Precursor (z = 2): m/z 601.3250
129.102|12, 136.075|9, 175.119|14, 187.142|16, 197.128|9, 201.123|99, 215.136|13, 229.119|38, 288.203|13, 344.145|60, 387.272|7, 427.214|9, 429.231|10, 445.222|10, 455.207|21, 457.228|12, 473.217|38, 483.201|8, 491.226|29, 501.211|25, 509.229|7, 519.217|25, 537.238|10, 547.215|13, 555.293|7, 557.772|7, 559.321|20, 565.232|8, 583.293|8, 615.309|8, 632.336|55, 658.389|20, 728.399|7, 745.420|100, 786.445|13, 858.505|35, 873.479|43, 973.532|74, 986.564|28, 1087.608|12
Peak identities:
- 175.119: y1
- 201.123: a2
- 229.119: b2
- 288.203: y2
- 344.145: b3
- 457.228: b4
- 615.309: y5-NH3
- 632.336: y5
- 728.399: y6-NH3
- 745.420: y6
- 858.505: y7
- 973.532: y8
Peptide call: DLDIINTELR [99%]
Explained intensity: 54% | Cleavages seen: 6 of 9

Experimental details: The proteins were cleaved with trypsin.